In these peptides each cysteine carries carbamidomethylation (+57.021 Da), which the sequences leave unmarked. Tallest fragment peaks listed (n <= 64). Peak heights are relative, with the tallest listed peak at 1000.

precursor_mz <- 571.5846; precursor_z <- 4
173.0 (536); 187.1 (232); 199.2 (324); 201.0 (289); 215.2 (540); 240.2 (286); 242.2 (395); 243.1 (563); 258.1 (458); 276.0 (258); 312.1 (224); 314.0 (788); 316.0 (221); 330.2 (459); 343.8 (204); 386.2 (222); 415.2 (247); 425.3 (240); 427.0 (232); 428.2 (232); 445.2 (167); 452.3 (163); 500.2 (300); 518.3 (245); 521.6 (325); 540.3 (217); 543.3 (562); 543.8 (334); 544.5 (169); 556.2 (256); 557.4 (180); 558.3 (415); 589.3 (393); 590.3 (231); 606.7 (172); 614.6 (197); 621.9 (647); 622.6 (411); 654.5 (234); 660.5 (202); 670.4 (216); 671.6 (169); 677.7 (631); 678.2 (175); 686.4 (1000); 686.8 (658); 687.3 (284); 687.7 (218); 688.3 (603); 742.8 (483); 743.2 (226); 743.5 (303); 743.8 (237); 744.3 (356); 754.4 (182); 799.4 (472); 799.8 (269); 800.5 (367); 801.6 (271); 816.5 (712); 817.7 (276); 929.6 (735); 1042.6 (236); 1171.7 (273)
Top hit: IKSVEELLEAELLKVANKEK (confidence 0.99)
Modified residues: none
Chemical formula: C102H179N25O33
Theoretical neutral mass: 2282.3097 Da
Bond coverage: 14 of 19
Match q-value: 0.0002
From protein: Kinectin (KTN1, Q86UP2)
Organism: Homo sapiens
Precursor neutral mass: 2282.309 Da
Order not fixed by the main ion series: I1-K2, S3-V4, N17-K18, E19-K20
Marked peaks:
* 242.2 = b2
* 276.0 = y2
* 312.1 = b3-NH3
* 343.8 = b6++
* 386.2 = y3-H2O
* 415.2 = y11+++
* 428.2 = b4
* 500.2 = y4-H2O
* 518.3 = y4
* 540.3 = b5-NH3
* 589.3 = y5
* 621.9 = y11++
* 670.4 = y6-H2O or b18+++
* 686.8 = y12++
* 688.3 = y6
* 742.8 = y13++
* 799.8 = y14++
* 816.5 = y7
* 929.6 = y8
* 1042.6 = y9
* 1171.7 = y10

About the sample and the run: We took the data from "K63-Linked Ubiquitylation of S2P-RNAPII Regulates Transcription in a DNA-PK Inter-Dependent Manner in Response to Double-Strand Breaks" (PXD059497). This sample is of Homo sapiens origin. Conditions of this sample: strain: U2OS; material: cell lysate immunoprecipitate; treatment: neocarzinostatin; time: 2 h; antibody: S2P-RNAPII; extract: immunoprecipitation, on-bead digestion. The digestion used trypsin. Tandem mass spectra were obtained on Orbitrap Fusion Lumos by means of HCD fragmentation. Fragment tolerance: 0.5 m/z.